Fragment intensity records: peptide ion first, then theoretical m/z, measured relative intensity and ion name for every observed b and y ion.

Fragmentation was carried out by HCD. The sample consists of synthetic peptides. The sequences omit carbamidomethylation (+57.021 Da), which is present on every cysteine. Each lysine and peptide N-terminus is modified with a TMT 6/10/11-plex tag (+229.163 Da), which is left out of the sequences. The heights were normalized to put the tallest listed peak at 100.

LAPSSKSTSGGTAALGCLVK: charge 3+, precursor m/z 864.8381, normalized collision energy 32
343.254/68 [b1]
376.276/100 [y1]
414.291/60 [b2]
475.344/38 [y2]
521.837/17 [b6^2]
588.428/23 [y3]
615.877/10 [b8^2]
659.393/10 [b9^2]
687.903/15 [b10^2]
716.414/9 [b11^2]
748.459/14 [y4]
766.938/29 [b12^2]
802.456/33 [b13^2]
805.480/60 [y5]
837.975/83 [b14^2]
894.517/44 [b15^2]
918.564/21 [y6]
923.028/13 [b16^2]
989.602/16 [y7]
1003.043/19 [b17^2]
1059.585/20 [b18^2]
1060.639/9 [y8]
1090.111/48 [y18^2]
1109.119/16 [b19^2]
1125.630/27 [y19^2]
1218.708/68 [y10]

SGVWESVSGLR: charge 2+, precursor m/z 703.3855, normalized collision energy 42
175.119/100 [y1]
288.203/6 [y2]
317.202/30 [b1]
345.224/14 [y3]
374.224/51 [b2]
432.257/15 [y4]
473.292/83 [b3]
531.325/7 [y5]
618.357/44 [y6]
659.371/41 [b4]
747.400/11 [y7]
788.414/45 [b5]
875.446/35 [b6]
933.479/20 [y8]
974.514/6 [b7]
1032.547/4 [y9]
1061.547/5 [b8]
1089.569/15 [y10]
1118.568/6 [b9]

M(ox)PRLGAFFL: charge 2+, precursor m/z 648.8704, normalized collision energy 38
132.102/20 [y1]
279.170/100 [y2]
377.206/34 [b1]
400.736/5 [b5^2]
426.239/6 [y3]
436.255/9 [b6^2]
509.789/20 [b7^2]
583.323/18 [b8^2]
667.381/3 [y6]
800.465/7 [b5]
823.482/4 [y7]
871.502/4 [b6]
920.535/97 [y8]
1018.571/9 [b7]

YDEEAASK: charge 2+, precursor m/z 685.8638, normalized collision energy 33
376.276/29 [y1]
393.234/36 [b1]
463.308/35 [y2]
508.260/100 [b2]
534.345/28 [y3]
605.382/54 [y4]
637.303/37 [b3]
734.425/36 [y5]
766.346/41 [b4]
837.383/27 [b5]
863.467/58 [y6]
908.420/23 [b6]
978.494/36 [y7]
995.452/11 [b7]

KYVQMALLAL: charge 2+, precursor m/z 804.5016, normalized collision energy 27
203.139/2 [y2]
316.223/2 [y3]
554.833/5 [b5^2]
590.352/25 [b6^2]
646.894/79 [b7^2]
703.436/100 [b8^2]
738.954/74 [b9^2]
977.618/1 [b4]
1108.659/1 [b5]
1179.696/2 [b6]
1292.780/2 [b7]

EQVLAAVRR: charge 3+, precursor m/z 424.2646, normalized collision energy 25
175.119/53 [y1]
215.648/4 [y3^2]
251.166/9 [y4^2]
286.685/17 [y5^2]
331.220/8 [y2]
343.227/16 [y6^2]
359.213/7 [b1]
392.761/2 [y7^2]
430.288/12 [y3]
456.791/11 [y8^2]
487.271/59 [b2]
501.326/26 [y4]
548.837/69 [b8^2]
572.363/40 [y5]
586.340/100 [b3]
685.447/11 [y6]
699.424/25 [b4]
770.461/12 [b5]
841.498/9 [b6]
940.567/3 [b7]

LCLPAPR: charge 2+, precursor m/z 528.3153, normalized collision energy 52
175.119/30 [y1]
272.172/22 [y2]
343.209/3 [y3]
343.254/45 [b1]
440.262/16 [y4]
503.285/100 [b2]
553.346/4 [y5]
616.369/28 [b3]
713.376/4 [y6]
784.459/1 [b5]

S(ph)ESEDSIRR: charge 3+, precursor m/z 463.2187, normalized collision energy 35
175.119/29 [y1]
222.656/2 [y3^2]
266.172/100 [y4^2]
323.685/28 [y5^2]
331.220/3 [y2]
388.206/3 [y6^2]
397.169/4 [b1]
431.723/18 [y7^2]
444.304/1 [y3]
496.244/4 [y8^2]
526.211/3 [b2]
531.336/2 [y4]
607.269/2 [b8^2]
613.243/2 [b3]
646.363/1 [y5]
742.286/2 [b4]
857.313/4 [b5]

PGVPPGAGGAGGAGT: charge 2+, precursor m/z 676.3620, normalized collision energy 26
120.066/2 [y1]
177.087/3 [y2]
248.124/1 [y3]
305.146/2 [y4]
362.167/5 [y5]
384.244/3 [b2]
483.313/100 [b3]
490.226/2 [y7]
547.247/4 [y8]
580.366/3 [b4]
734.440/2 [b6]
772.358/3 [y11]
805.477/15 [b7]
862.498/8 [b8]
869.411/35 [y12]
919.520/8 [b9]
990.557/13 [b10]
1047.578/8 [b11]
1104.600/8 [b12]
1175.637/9 [b13]

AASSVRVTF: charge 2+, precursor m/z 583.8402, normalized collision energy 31
166.086/17 [y1]
267.134/40 [y2]
301.207/35 [b1]
372.244/21 [b2]
401.243/100 [b6^2]
450.777/26 [b7^2]
459.276/13 [b3]
501.301/60 [b8^2]
522.303/5 [y4]
546.308/60 [b4]
621.372/6 [y5]
645.377/38 [b5]
708.404/13 [y6]
795.436/35 [y7]
866.473/70 [y8]

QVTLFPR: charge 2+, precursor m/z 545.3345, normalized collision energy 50
175.119/49 [y1]
272.172/37 [y2]
317.190/2 [y5^2]
358.229/100 [b1]
419.240/9 [y3]
457.297/70 [b2]
532.324/6 [y4]
558.345/80 [b3]
633.372/6 [y5]
671.429/12 [b4]
732.440/4 [y6]
818.497/1 [b5]